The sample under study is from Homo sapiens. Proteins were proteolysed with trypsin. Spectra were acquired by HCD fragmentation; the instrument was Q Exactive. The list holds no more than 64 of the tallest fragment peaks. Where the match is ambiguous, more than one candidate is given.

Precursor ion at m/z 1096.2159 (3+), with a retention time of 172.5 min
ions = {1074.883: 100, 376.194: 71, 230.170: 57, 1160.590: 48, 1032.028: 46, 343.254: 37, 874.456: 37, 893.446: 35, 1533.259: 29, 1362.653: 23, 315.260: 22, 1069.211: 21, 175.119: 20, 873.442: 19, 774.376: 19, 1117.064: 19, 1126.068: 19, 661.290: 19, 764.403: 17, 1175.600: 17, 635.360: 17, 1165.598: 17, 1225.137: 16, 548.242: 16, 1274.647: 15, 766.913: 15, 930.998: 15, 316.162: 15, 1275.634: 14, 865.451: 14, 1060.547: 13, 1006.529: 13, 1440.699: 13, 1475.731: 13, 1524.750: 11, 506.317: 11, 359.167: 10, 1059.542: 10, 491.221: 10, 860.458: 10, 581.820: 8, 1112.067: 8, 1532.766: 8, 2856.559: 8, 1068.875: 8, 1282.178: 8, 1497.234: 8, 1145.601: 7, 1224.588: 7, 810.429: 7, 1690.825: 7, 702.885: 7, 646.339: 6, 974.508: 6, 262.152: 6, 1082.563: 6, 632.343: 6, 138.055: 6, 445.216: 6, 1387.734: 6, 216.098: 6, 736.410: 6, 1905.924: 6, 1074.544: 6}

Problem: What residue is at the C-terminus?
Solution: It is arginine (R).

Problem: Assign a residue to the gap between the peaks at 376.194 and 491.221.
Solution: That is a gap of 115.027, so it matches aspartate (D) (residue mass 115.027).

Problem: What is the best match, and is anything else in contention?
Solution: (tmt)-LYEEEIRELQSQISDTSVVLSM(ox)DNSR
ID confidence: near certain, 99%
Alternative assignments: none found

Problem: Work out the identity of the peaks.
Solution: 175.12 -> y1 | 262.15 -> y2 | 376.19 -> y3 | 491.22 -> y4 | 1224.59 -> y11 | 343.25 -> b1 | 506.32 -> b2 | 635.36 -> b3 | 764.40 -> b4 | 893.45 -> b5 | 1006.53 -> b6 | 581.82 -> b7^2+ | 646.34 -> b8^2+ | 702.89 -> b9^2+ | 766.91 -> b10^2+ | 810.43 -> b11^2+ | 874.46 -> b12^2+ | 931.00 -> b13^2+ | 974.51 -> b14^2+ | 1032.03 -> b15^2+ | 1126.07 -> b17^2+ | 1175.60 -> b18^2+ | 1225.14 -> b19^2+ | 359.17 -> y3-17 | 661.29 -> y6-64 | 774.38 -> y7-64 | 873.44 -> y8-64 | 1059.54 -> y10-64 | 1160.59 -> y11-64 | 1362.65 -> y13-64 | 1475.73 -> y14-64 | 1690.83 -> y16-64 | 1145.60 -> b7-17 | 1274.65 -> b8-17 | 1387.73 -> b9-17 | 865.45 -> b12-18^2+ | 1117.06 -> b17-18^2+ | 315.26 -> a1 | 736.41 -> a4 | 1074.88 -> parent-64^3+ | 216.10 -> int. QS | 230.17 -> whole tag | 1060.55 -> y10-64 13C

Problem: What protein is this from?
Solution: Keratin, type II cytoskeletal 8 (KRT8, P05787), residues 227 to 252.

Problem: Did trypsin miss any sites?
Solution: The missed-cleavage count is 1, with no cut after R7.

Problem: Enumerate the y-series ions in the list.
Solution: y1, y2, y3, y4 and y11.